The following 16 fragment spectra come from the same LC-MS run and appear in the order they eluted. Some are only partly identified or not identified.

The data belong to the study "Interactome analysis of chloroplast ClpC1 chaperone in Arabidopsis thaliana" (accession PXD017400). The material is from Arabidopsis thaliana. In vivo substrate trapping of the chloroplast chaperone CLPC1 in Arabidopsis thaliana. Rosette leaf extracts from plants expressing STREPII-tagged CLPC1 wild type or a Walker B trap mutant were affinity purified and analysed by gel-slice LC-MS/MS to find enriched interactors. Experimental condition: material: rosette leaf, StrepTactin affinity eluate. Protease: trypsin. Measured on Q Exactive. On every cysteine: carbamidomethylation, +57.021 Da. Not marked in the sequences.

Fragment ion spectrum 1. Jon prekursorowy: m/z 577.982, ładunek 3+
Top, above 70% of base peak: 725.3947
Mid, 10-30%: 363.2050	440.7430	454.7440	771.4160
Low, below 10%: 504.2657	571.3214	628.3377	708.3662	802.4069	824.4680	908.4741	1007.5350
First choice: KYHASAIHVPGPEVAR
Confidence: probable
Formula: C78H122N24O21 | Monoisotopic mass: 1730.9216 Da | Intensity explained: 93% | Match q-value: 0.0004
Ions assigned: y_5 (571.3214) | y_6 (628.3377) | y_7 (725.3947) | y_7 2+ (363.2050) | y_8 (824.4680) | y_15 2+ (802.4069) | b_7 (771.4160) | b_8 (908.4741) | b_8 2+ (454.7440) | b_9 (1007.5350) | b_9 2+ (504.2657) | y_7-NH3 (708.3662)

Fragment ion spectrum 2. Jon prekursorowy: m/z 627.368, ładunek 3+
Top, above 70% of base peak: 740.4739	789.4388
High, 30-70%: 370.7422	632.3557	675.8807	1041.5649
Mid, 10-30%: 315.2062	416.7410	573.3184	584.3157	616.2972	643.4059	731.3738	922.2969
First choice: VLGDVKQTEAVPPIASKK
Confidence: uncertain
Ions assigned: y_6 (643.4059) | y_7 (740.4739) | y_7 2+ (370.7422) | b_10 (1041.5649)

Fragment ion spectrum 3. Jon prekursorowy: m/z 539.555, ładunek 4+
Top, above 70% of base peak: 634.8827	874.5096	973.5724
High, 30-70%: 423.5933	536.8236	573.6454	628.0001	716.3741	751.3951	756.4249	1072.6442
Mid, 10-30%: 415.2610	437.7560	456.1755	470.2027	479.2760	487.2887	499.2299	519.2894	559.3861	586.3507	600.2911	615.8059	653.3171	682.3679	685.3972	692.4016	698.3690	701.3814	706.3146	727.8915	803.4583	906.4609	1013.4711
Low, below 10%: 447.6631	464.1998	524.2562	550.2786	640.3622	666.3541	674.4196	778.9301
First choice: TTVITQGADPVVVAEDGKVKK
Confidence: secure
Formula: C94H163N25O32 | Monoisotopic mass: 2154.1896 Da | Intensity explained: 58% | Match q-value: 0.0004
Ions assigned: y_5 (559.3861) | y_6 (674.4196) | y_7 (803.4583) | y_8 (874.5096) | y_8 2+ (437.7560) | y_9 (973.5724) | y_9 2+ (487.2887) | y_10 (1072.6442) | y_10 2+ (536.8236) | y_11 2+ (586.3507) | y_12 2+ (634.8827) | y_12 3+ (423.5933) | y_13 2+ (692.4016) | y_15 2+ (756.4249) | y_20 3+ (685.3972) | b_4 (415.2610) | b_7 (701.3814)

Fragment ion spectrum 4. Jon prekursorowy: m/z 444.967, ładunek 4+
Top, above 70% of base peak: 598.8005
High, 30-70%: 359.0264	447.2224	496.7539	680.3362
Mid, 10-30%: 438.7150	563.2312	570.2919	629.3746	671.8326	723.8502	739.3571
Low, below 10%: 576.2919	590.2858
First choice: DKSSYGFVHYFDRR
Confidence: probable
Formula: C81H113N23O23 | Monoisotopic mass: 1775.8380 Da | Intensity explained: 73% | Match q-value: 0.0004
Ions assigned: y_6 2+ (447.2224) | y_7 2+ (496.7539) | y_8 2+ (570.2919) | y_9 2+ (598.8005) | y_10 2+ (680.3362) | y_11 2+ (723.8502) | y_4-NH3 (576.2919) | y_5-NH3 (739.3571) | y_6-NH3 2+ (438.7150) | y_9-NH3 2+ (590.2858)

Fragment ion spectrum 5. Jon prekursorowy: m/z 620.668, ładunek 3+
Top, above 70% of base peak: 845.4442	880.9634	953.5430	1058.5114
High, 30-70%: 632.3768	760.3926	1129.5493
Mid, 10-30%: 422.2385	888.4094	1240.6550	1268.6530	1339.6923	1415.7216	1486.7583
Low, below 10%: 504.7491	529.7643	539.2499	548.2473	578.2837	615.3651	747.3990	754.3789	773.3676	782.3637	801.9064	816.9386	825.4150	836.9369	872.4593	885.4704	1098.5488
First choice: VAGITLRGESEDPLFQK
Confidence: probable
Formula: C82H134N22O27 | Monoisotopic mass: 1858.9789 Da | Intensity explained: 42% | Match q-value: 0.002
Ions assigned: y_3 (422.2385) | y_5 (632.3768) | y_6 (747.3990) | y_13 2+ (760.3926) | y_14 2+ (816.9386) | y_15 2+ (845.4442) | y_16 2+ (880.9634) | y_15-NH3 2+ (836.9369) | y_16-NH3 2+ (872.4593)

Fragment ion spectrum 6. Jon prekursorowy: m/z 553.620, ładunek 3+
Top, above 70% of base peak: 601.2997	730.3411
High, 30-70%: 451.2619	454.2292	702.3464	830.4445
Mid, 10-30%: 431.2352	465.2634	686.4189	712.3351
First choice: (-17.03)-QSFLKDKVEFGYSK
Confidence: probable
Formula: C78H115N17O23 | Monoisotopic mass: 1657.8352 Da | Intensity explained: 81% | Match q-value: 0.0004
Ions assigned: y_4 (454.2292) | y_5 (601.2997) | y_6 (730.3411) | b_6 (702.3464) | b_7 (830.4445) | b_8 2+ (465.2634) | y_6-H2O (712.3351)

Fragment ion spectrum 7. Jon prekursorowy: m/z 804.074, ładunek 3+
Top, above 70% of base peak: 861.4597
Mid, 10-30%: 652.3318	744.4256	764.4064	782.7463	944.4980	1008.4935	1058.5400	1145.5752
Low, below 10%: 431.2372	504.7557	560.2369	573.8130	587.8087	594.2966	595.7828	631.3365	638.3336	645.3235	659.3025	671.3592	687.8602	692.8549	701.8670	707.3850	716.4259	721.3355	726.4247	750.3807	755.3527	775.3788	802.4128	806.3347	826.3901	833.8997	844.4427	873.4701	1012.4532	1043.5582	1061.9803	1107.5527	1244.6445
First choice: TGDKTKIPGFEEVM(+15.99)PGLNFGTR
Confidence: probable
Formula: C106H168N28O34S | Monoisotopic mass: 2409.1998 Da | Intensity explained: 73% | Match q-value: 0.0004
Ions assigned: y_5 (594.2966) | y_6 (707.3850) | y_7 (764.4064) | y_8 (861.4597) | y_8 2+ (431.2372) | y_9 (1008.4935) | y_9 2+ (504.7557) | y_10 (1107.5527) | y_15 2+ (833.8997) | b_6 (631.3365) | b_7 (744.4256) | b_11 2+ (587.8087) | b_12 2+ (652.3318) | b_13 2+ (701.8670) | b_14 2+ (775.3788) | y_8-NH3 (844.4427) | y_9-CH4SO (944.4980) | y_10-CH4SO (1043.5582) | b_7-H2O (726.4247) | b_13-H2O 2+ (692.8549) | prec-CH4SO 3+ (782.7463) | internal PGFEE (560.2369) | internal PGFEEV (659.3025)

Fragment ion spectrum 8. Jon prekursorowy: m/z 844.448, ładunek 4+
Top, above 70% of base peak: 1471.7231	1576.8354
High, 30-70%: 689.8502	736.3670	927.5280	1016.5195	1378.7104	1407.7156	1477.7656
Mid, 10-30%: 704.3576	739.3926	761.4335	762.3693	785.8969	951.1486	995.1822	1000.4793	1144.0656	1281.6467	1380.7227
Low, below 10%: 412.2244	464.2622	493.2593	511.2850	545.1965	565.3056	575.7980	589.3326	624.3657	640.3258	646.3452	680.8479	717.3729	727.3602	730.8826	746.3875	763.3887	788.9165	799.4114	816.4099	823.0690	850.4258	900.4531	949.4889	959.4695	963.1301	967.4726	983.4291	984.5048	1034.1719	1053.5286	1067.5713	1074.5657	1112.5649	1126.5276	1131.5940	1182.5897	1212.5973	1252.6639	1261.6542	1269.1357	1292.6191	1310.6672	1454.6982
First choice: LTIPVNTVIHPEYVEVVPNEGM(+15.99)PLQKDQAK
Confidence: probable
Formula: C151H244N38O47S | Monoisotopic mass: 3373.7592 Da | Intensity explained: 46% | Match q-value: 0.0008
Ions assigned: y_5 (589.3326) | y_8 (927.5280) | y_8 2+ (464.2622) | y_9 (1074.5657) | y_10 (1131.5940) | y_13 (1471.7231) | y_13 2+ (736.3670) | y_14 2+ (785.8969) | y_17 2+ (949.4889) | y_20 2+ (1144.0656) | y_21 2+ (1212.5973) | y_22 2+ (1269.1357) | y_25 3+ (951.1486) | y_27 3+ (1016.5195) | y_12-CH4SO (1310.6672) | y_13-CH4SO (1407.7156) | y_13-NH3 (1454.6982) | y_13-H2O 2+ (727.3602) | b_13-NH3 2+ (730.8826) | internal PVNTV (511.2850)

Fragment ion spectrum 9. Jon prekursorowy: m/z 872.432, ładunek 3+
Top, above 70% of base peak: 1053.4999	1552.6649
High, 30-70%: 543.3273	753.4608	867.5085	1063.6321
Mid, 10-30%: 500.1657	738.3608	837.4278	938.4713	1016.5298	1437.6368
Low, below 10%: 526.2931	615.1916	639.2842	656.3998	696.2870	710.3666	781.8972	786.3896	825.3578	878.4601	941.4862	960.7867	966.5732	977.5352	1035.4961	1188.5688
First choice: DGRFYVVTDPGDDDPVNPIPGTLR
Confidence: secure
Formula: C115H175N31O39 | Monoisotopic mass: 2614.2663 Da | Intensity explained: 92% | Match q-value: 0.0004
Ions assigned: y_5 (543.3273) | y_6 (656.3998) | y_7 (753.4608) | y_8 (867.5085) | y_9 (966.5732) | y_10 (1063.6321) | y_15 2+ (781.8972) | b_5 (639.2842) | b_6 (738.3608) | b_7 (837.4278) | b_8 (938.4713) | b_9 (1053.4999) | b_13 (1437.6368) | b_14 (1552.6649) | b_15 2+ (825.3578) | y_5-NH3 (526.2931) | b_9-H2O (1035.4961) | a_6 (710.3666) | internal PGDDD (500.1657)

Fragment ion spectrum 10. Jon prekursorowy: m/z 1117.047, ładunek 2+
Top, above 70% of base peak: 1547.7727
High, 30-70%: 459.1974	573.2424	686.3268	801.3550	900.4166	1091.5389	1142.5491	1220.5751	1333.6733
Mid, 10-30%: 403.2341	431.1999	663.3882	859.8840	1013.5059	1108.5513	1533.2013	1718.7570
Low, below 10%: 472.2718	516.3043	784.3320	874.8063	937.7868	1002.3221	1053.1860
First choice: MLDNMVVPLENGDVDVTMLK
Confidence: uncertain
Lower-ranked matches: MLDNMVPVLENGDVDVTMLK [outside chance]
Two adjacent residues could be the other way round.
Ions assigned (best match): y_10 (1091.5389) | y_11 (1220.5751) | y_12 (1333.6733) | b_8 (900.4166) | b_9 (1013.5059) | b_10 (1142.5491) | prec-NH3 2+ (1108.5513)

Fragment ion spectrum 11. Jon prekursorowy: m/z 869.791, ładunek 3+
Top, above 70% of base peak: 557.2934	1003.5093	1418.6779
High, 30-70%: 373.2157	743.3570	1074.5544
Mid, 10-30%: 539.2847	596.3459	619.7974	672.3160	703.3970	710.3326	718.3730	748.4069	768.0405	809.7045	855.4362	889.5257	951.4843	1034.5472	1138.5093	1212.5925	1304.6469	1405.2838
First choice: SVEPAPKDPILGVTEAFLADPSPEK
Confidence: probable
Formula: C118H187N27O39 | Monoisotopic mass: 2606.3479 Da | Intensity explained: 51% | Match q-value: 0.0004
Ions assigned: y_5 (557.2934) | y_6 (672.3160) | y_7 (743.3570) | y_9 (1003.5093) | y_10 (1074.5544) | y_12 (1304.6469) | b_10 (1034.5472) | y_5-H2O (539.2847)

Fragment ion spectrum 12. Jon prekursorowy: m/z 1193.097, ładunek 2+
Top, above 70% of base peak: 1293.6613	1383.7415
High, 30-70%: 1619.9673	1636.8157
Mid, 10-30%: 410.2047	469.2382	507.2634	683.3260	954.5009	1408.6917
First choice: (-17.03)-QLNAPLEEVDPEIADIIEHEK
Confidence: probable
Formula: C105H165N25O38 | Monoisotopic mass: 2384.1747 Da | Intensity explained: 62% | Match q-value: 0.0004
Ions assigned: y_8 (954.5009) | y_11 (1293.6613) | y_12 (1408.6917) | y_14 (1636.8157) | b_4 (410.2047) | b_5 (507.2634) | internal PLEEVD (683.3260)

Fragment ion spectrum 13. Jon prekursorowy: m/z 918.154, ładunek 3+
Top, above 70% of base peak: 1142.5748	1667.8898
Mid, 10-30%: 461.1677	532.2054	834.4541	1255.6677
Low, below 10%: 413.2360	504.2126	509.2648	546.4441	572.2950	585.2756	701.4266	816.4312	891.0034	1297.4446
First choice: (-17.03)-QYADAVIEVLPTTLIPDDNEGKVLR
Confidence: probable
Formula: C123H198N30O41 | Monoisotopic mass: 2751.4331 Da | Intensity explained: 89% | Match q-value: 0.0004 | From protein: Phosphoribulokinase, chloroplastic (At1g32060, P25697)
Ions assigned: y_6 (701.4266) | y_10 (1142.5748) | y_11 (1255.6677) | y_15 (1667.8898) | y_15 2+ (834.4541) | y_16 2+ (891.0034) | b_4 (461.1677) | b_5 (532.2054) | a_5 (504.2126)

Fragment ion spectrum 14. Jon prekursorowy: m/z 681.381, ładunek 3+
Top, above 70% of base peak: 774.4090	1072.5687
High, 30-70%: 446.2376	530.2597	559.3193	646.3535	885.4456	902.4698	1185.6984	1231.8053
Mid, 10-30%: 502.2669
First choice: ITPDFAVLLGLQQSLSPSR
Confidence: probable
Formula: C92H152N24O28 | Monoisotopic mass: 2041.1208 Da | Intensity explained: 82% | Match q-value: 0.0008
Ions assigned: y_4 (446.2376) | y_5 (559.3193) | y_6 (646.3535) | y_7 (774.4090) | y_8 (902.4698) | y_10 (1072.5687) | y_8-NH3 (885.4456) | internal PDFAV (530.2597)

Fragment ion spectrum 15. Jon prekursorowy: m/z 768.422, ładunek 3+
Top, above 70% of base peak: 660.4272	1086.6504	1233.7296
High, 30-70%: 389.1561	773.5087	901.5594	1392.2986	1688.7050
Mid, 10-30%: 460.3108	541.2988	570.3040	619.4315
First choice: SSVDLPESVGVFGQQISLSLLK
Confidence: probable
Formula: C103H171N25O34 | Monoisotopic mass: 2302.2420 Da | Intensity explained: 67% | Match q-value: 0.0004 | From protein: Probable plastid-lipid-associated protein 3, chloroplastic (PAP3, O82291)
Ions assigned: y_4 (460.3108) | y_6 (660.4272) | y_7 (773.5087) | y_8 (901.5594) | y_10 (1086.6504) | y_11 (1233.7296)

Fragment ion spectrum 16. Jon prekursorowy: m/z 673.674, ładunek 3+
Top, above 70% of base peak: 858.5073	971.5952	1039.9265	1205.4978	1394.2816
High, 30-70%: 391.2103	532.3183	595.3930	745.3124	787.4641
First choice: (+42.01)-ADNDSLDQFLAAAIDAAKK
Confidence: uncertain
Ions assigned: y_5 (532.3183) | y_8 (787.4641) | y_9 (858.5073) | y_10 (971.5952)